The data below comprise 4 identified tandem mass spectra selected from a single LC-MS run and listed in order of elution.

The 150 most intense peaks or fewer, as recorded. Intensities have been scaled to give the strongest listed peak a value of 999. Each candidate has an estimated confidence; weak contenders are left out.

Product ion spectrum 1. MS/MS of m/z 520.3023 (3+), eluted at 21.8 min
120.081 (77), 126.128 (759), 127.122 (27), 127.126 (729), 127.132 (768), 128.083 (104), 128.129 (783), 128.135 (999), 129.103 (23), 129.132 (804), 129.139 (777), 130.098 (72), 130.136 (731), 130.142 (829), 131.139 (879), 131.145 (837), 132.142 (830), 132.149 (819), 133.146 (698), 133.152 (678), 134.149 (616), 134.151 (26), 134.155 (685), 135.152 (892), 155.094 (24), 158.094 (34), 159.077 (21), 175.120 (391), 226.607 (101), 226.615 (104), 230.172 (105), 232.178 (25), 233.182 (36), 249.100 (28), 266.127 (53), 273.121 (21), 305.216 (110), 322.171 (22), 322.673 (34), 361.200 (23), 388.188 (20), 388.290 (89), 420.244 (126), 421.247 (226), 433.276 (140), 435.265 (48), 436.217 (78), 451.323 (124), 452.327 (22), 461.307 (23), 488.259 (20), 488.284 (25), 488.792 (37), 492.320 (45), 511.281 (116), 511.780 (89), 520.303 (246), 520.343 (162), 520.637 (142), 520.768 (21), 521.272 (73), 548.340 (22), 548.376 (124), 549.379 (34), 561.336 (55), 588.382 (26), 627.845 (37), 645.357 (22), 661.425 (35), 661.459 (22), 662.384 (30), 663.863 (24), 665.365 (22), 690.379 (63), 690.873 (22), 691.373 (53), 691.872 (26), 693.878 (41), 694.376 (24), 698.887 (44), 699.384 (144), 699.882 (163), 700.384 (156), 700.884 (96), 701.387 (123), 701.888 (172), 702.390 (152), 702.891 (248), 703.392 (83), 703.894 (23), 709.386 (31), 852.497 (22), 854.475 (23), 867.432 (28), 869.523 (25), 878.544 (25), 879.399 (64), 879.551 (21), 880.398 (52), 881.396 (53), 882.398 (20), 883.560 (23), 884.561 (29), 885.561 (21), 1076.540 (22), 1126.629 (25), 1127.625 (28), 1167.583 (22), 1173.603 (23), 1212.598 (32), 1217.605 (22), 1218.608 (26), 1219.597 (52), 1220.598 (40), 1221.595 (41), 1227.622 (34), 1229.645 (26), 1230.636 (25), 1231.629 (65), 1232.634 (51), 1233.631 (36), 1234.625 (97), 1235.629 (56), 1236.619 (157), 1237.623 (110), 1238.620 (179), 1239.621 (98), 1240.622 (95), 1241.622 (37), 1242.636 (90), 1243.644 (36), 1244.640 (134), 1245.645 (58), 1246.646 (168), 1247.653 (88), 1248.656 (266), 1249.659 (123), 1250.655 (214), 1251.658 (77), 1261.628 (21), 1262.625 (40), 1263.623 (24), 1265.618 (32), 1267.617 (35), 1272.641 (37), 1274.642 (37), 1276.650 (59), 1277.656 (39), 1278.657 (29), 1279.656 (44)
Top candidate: [TMTpro]-QQEFK[TMTpro]DR (0.95)
Peak labels: y1 (175.12), y4 (869.52), y4++ (435.27), y6 (1126.63), b1 (433.28), b2 (561.34), b3 (690.38), y1-NH3 (158.09), y2-NH3 (273.12), y4-NH3 (852.50), a3 (662.38), precursor+++ (520.30), immonium F (120.08), cleaved tag (305.22), tag reporter (126.13), tag reporter (127.12), tag reporter (127.13), tag reporter (127.13), tag reporter (128.13), tag reporter (128.14), tag reporter (129.13), tag reporter (129.14), tag reporter (130.14), tag reporter (130.14), tag reporter (131.14), tag reporter (131.15), tag reporter (132.14), tag reporter (132.15), tag reporter (133.15), tag reporter (133.15), tag reporter (134.15), tag reporter (134.15), tag reporter (134.16), tag reporter (135.15), precursor+++ isotope (520.64), y6 isotope (1127.63)

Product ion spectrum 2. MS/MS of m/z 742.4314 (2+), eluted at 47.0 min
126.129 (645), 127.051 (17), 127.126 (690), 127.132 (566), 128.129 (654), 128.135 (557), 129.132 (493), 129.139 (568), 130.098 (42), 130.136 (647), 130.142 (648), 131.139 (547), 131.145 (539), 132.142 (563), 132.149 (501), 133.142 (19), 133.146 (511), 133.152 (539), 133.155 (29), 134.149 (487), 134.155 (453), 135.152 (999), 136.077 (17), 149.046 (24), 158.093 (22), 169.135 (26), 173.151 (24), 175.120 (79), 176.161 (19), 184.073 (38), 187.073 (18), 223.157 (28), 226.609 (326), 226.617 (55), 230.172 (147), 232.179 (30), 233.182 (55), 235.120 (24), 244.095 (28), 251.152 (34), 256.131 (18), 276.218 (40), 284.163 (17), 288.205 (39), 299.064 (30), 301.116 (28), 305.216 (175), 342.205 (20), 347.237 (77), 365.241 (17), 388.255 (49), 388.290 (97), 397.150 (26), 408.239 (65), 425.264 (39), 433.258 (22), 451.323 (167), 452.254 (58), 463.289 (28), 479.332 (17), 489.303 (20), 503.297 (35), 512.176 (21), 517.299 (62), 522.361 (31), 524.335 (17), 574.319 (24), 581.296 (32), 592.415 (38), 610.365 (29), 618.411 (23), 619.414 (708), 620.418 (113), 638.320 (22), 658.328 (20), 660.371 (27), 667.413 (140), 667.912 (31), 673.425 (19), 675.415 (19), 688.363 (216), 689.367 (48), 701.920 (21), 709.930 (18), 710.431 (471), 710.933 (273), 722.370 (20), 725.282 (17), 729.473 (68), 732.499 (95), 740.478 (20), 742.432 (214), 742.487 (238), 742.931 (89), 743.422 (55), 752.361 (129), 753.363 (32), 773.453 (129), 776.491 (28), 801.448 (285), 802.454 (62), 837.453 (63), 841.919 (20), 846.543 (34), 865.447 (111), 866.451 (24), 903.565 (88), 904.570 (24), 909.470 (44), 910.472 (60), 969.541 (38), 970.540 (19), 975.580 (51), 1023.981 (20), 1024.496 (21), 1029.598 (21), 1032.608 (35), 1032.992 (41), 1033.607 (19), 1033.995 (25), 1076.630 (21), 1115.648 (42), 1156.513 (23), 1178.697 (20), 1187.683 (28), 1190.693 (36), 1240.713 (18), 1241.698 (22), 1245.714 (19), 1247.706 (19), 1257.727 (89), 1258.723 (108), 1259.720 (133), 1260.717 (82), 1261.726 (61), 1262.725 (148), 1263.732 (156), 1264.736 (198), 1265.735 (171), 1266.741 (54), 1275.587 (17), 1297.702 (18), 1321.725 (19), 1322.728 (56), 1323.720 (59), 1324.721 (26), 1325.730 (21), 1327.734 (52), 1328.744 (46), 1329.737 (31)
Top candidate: [TMTpro]-M[Oxidation]EGNLPAK[TMTpro] (0.99)
Peak labels: y1 (451.32), y2 (522.36), y3 (619.41), y4 (732.50), y5 (846.54), y6 (903.57), y7 (1032.61), b1 (452.25), b2 (581.30), b3 (638.32), b4 (752.36), b5 (865.45), b2-CH4SO (517.30), b3-CH4SO (574.32), b4-CH4SO (688.36), b5-CH4SO (801.45), b7-CH4SO (969.54), a5 (837.45), precursor-CH4SO++ (710.43), precursor++ (742.43), internal-EGN (301.12), cleaved tag (305.22), tag reporter (126.13), tag reporter (127.13), tag reporter (127.13), tag reporter (128.13), tag reporter (128.14), tag reporter (129.13), tag reporter (129.14), tag reporter (130.14), tag reporter (130.14), tag reporter (131.14), tag reporter (131.15), tag reporter (132.14), tag reporter (132.15), tag reporter (133.14), tag reporter (133.15), tag reporter (133.15), tag reporter (133.16), tag reporter (134.15), tag reporter (134.16), tag reporter (135.15), y3 isotope (620.42), b4-CH4SO isotope (689.37), precursor-CH4SO++ isotope (710.93), precursor++ isotope (742.93), b4 isotope (753.36), b5-CH4SO isotope (802.45), b5 isotope (866.45), y6 isotope (904.57), b7-CH4SO isotope (970.54), y7 isotope (1033.61)

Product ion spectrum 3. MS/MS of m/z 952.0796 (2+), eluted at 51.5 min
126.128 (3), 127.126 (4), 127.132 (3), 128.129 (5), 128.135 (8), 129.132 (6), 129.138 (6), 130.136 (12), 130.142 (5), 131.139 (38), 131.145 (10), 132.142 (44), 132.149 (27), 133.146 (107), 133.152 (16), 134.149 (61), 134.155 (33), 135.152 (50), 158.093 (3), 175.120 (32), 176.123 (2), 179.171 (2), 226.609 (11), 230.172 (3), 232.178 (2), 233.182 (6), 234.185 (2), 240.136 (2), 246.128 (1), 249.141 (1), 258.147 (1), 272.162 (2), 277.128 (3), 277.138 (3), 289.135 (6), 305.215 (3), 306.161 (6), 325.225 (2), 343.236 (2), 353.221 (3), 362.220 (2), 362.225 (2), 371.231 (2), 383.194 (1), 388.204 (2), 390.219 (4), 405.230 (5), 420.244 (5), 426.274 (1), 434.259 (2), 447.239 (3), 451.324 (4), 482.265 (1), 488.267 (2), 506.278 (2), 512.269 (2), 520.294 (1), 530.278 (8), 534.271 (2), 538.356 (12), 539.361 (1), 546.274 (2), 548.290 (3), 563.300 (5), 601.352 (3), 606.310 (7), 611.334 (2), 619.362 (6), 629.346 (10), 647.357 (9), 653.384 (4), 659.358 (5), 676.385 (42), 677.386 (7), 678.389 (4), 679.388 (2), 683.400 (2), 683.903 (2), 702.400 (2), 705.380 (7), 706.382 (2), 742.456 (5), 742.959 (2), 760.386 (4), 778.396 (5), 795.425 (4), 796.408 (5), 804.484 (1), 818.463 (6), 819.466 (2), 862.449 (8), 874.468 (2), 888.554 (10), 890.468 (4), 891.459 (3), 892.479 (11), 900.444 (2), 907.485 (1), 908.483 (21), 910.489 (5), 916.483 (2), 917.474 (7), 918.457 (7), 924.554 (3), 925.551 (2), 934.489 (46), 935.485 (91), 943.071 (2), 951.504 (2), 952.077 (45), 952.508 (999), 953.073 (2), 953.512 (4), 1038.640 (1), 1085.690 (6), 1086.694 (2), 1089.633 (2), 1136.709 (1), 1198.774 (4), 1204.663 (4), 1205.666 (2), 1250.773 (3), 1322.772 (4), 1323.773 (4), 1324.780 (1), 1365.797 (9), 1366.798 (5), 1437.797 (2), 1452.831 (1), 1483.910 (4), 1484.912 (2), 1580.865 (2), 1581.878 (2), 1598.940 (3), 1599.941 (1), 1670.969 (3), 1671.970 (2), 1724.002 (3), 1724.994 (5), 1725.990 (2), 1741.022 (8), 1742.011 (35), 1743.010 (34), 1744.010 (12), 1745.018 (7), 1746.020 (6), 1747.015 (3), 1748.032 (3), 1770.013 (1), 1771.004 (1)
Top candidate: [TMTpro]-DGEVIK[TMTpro]DSK[TMTpro] (0.90)
Peak labels: y1 (451.32), y2 (538.36), y3 (653.38), y4 (1085.69), y5 (1198.77), y8 (1483.91), y8++ (742.46), b1 (420.24), b3 (606.31), b4 (705.38), b5 (818.46), b6 (1250.77), b7 (1365.80), b7++ (683.40), b8 (1452.83), a4 (677.39), precursor-H2O++ (943.07), precursor++ (952.08), cleaved tag (305.22), tag reporter (126.13), tag reporter (127.13), tag reporter (127.13), tag reporter (128.13), tag reporter (128.14), tag reporter (129.13), tag reporter (129.14), tag reporter (130.14), tag reporter (130.14), tag reporter (131.14), tag reporter (131.15), tag reporter (132.14), tag reporter (132.15), tag reporter (133.15), tag reporter (133.15), tag reporter (134.15), tag reporter (134.16), tag reporter (135.15), y2 isotope (539.36), a4 isotope (678.39), a4 2nd isotope (679.39), b7++ isotope (683.90), b4 isotope (706.38), y8++ isotope (742.96), b5 isotope (819.47), y4 isotope (1086.69), b7 isotope (1366.80), y8 isotope (1484.91)

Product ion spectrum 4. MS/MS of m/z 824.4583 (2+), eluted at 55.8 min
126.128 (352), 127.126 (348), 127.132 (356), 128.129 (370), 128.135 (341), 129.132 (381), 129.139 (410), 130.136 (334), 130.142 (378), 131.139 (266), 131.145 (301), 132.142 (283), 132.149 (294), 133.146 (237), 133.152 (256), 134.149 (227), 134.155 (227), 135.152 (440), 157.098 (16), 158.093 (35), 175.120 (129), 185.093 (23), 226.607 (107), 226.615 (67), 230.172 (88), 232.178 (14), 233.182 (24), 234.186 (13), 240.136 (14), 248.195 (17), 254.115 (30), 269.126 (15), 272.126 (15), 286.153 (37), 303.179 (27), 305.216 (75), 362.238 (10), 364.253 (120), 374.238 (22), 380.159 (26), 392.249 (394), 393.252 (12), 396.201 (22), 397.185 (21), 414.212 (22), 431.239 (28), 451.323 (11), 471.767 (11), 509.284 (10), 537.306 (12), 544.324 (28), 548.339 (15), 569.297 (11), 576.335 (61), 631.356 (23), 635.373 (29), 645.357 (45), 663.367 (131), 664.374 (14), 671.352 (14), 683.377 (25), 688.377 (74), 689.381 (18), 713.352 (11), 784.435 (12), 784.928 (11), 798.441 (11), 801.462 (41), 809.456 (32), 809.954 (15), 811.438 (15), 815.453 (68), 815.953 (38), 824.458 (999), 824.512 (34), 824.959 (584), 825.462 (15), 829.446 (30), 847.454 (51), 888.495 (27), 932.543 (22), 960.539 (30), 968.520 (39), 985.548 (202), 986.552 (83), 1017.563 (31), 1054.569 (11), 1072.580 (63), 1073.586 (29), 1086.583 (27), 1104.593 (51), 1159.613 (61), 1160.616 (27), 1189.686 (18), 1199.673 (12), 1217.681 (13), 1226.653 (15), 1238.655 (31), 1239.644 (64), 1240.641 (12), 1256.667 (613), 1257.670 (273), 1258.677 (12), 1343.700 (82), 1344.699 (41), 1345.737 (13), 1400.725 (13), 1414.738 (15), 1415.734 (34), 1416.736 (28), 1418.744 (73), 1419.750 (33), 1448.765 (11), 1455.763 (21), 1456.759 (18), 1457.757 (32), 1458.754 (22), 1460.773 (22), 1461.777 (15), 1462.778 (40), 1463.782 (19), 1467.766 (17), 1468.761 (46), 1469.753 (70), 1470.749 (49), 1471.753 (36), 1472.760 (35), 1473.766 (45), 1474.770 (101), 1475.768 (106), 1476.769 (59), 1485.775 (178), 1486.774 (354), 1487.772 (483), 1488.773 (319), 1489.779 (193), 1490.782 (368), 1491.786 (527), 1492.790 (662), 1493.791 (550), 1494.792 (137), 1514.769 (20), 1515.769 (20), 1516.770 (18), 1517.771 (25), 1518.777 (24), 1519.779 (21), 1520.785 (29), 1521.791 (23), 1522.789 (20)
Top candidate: [TMTpro]-SPSSPSLGSLQQR (0.99)
Peak labels: y1 (175.12), y2 (303.18), y3 (431.24), y4 (544.32), y5 (631.36), y6 (688.38), y7 (801.46), y8 (888.50), y9 (985.55), y10 (1072.58), y11 (1159.61), y12 (1256.67), b1 (392.25), b3 (576.34), b4 (663.37), b6 (847.45), b7 (960.54), b8 (1017.56), b9 (1104.59), b10 (1217.68), b11 (1345.74), y1-NH3 (158.09), y2-NH3 (286.15), y3-NH3 (414.21), y6-NH3 (671.35), y7-NH3 (784.44), y9-NH3 (968.52), y10-H2O (1054.57), y12-H2O (1238.66), y12-NH3 (1239.64), b4-H2O (645.36), b6-H2O (829.45), b9-H2O (1086.58), b10-H2O (1199.67), a1 (364.25), a3 (548.34), a4 (635.37), a7 (932.54), a10 (1189.69), precursor-H2O++ (815.45), precursor++ (824.46), internal-PSS-H2O (254.12), internal-PSS (272.13), internal-PSSPSL (569.30), cleaved tag (305.22), tag reporter (126.13), tag reporter (127.13), tag reporter (127.13), tag reporter (128.13), tag reporter (128.14), tag reporter (129.13), tag reporter (129.14), tag reporter (130.14), tag reporter (130.14), tag reporter (131.14), tag reporter (131.15), tag reporter (132.14), tag reporter (132.15), tag reporter (133.15), tag reporter (133.15), tag reporter (134.15), tag reporter (134.16), tag reporter (135.15), b1 isotope (393.25), b4 isotope (664.37), y6 isotope (689.38), precursor-H2O++ isotope (815.95), precursor++ isotope (824.96), precursor++ 2nd isotope (825.46), y9 isotope (986.55), y10 isotope (1073.59), y11 isotope (1160.62), y12-NH3 isotope (1240.64), y12 isotope (1257.67), y12 2nd isotope (1258.68)

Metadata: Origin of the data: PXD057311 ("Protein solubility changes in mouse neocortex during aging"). Species: Mus musculus. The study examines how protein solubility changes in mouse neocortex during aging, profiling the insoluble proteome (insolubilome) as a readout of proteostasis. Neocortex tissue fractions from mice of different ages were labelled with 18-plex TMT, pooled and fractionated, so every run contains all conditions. Sample conditions: run type: fraction series; material: neocortex; fraction: basic pH fraction 64. Proteolysis: trypsin. Spectra from Orbitrap Exploris 480, fragmentation method HCD.